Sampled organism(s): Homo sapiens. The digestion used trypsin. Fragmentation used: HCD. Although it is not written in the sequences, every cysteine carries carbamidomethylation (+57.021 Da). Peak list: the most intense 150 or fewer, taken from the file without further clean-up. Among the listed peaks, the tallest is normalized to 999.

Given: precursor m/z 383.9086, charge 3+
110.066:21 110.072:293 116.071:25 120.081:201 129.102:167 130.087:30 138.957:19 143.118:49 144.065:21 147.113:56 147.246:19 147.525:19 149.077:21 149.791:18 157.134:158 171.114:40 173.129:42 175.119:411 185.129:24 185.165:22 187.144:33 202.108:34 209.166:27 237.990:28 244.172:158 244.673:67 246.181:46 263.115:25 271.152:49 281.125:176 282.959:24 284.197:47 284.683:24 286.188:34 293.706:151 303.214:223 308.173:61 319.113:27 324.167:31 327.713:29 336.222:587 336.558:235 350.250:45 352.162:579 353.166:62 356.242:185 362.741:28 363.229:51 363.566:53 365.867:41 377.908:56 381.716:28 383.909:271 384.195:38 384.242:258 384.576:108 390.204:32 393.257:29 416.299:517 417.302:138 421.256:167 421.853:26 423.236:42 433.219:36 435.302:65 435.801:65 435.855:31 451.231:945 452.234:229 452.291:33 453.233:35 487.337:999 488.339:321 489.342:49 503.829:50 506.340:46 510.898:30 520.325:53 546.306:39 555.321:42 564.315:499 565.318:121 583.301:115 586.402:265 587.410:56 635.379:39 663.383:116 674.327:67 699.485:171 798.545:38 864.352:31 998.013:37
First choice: (+42.01)-THAVLVALKR (0.99)
Theoretical neutral mass: 1148.7030 Da | Error: +0.9 ppm | Explained intensity: 82% | Bond coverage: 9 of 9 | Organism: Homo sapiens | Observed mass: 1148.704 Da | Residues the ladder does not order: none
Interpreted peaks: 110.072 immonium H, 116.071 a_1, 143.118 int AV-28, 144.065 b_1, 157.134 int AL-28, 171.114 int AV, 175.119 y_1, 185.129 int AL, 244.172 y_4(2+), 244.673 y_4(2+) isotope, 263.115 b_2-18, 281.125 b_2, 284.197 int AVL, 286.188 y_2-17, 293.706 y_5(2+), 303.214 y_2, 308.173 int HAV, 324.167 a_3, 336.222 y_9(3+), 336.558 y_9(3+) isotope, 350.250 y_6(2+), 352.162 b_3, 353.166 b_3 isotope, 377.908 precursor-18(3+), 383.909 precursor(3+), 384.242 precursor(3+) isotope, 384.576 precursor(3+) 2nd isotope, 416.299 y_3, 417.302 y_3 isotope, 421.256 int HAVL, 423.236 a_4, 433.219 b_4-18, 435.302 y_8(2+), 435.801 y_8(2+) isotope, 451.231 b_4, 452.234 b_4 isotope, 453.233 b_4 2nd isotope, 487.337 y_4, 488.339 y_4 isotope, 489.342 y_4 2nd isotope, 503.829 y_9(2+), 546.306 b_5-18, 564.315 b_5, 565.318 b_5 isotope, 586.402 y_5, 587.410 y_5 isotope, 663.383 b_6, 699.485 y_6